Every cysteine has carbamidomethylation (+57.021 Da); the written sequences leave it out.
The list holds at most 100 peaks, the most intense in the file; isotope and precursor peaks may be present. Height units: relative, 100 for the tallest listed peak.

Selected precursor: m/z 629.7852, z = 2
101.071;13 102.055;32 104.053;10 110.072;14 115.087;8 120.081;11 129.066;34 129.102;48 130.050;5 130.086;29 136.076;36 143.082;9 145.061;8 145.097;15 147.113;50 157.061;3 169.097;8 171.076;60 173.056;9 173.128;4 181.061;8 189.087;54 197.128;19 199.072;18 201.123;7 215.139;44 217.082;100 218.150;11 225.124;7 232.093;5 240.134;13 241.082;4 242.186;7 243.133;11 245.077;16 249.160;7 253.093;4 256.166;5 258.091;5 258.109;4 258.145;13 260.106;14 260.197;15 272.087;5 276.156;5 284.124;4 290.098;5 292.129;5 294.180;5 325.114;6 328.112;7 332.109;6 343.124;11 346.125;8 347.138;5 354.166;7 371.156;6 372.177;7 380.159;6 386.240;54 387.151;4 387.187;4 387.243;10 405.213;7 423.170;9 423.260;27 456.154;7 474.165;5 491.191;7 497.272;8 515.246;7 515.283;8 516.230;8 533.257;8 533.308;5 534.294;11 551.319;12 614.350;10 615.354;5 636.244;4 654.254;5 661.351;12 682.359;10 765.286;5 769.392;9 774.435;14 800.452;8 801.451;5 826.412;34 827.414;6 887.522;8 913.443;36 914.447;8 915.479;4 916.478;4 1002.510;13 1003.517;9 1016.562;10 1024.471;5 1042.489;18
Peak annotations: 101.071 immonium Q, 102.055 immonium E, 104.053 immonium M, 129.102 y(1)-H2O, 130.086 y(1)-NH3, 136.076 immonium Y, 147.113 y(1), 189.087 a(2), 199.072 b(2)-H2O, 217.082 b(2), 232.093 int. SGS, 242.186 y(2)-H2O, 260.197 y(2), 328.112 b(3)-H2O, 332.109 int. DES, 346.125 b(3), 347.138 int. SMQ, 405.213 int. QYL, 423.170 int. MQY, 423.260 y(3), 533.308 y(4)-H2O, 534.294 y(4)-NH3, 551.319 y(4), 682.359 y(5), 769.392 y(6), 826.412 y(7), 827.414 y(7) M+1, 913.443 y(8), 914.447 y(8) M+1, 1024.471 y(9)-H2O, 1042.489 y(9)
Proposed peptide: TDESGSMQYLK
Match confidence: very high
Error: +0.9 ppm
Intensity explained: 48%
Bond coverage: 9 of 10
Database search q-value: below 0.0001
From protein: Melanoma inhibitory activity protein 2 (Mia2, Q91ZV0)
Precursor neutral mass: 1257.556 Da
Likely also present: AAISDSVVEPAAK (2+), giving 143.082 b(2), 218.150 y(2), 256.166 b(3), 386.240 y(4), 515.283 y(5), 614.350 y(6), 800.452 y(8), 915.479 y(9), 1002.510 y(10)

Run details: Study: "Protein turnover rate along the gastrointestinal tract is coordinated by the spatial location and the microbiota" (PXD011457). Origin (species): Mus musculus. Sample conditions: fraction: SAX fraction pH 3. Cleaved with trypsin. Dissociation method: HCD.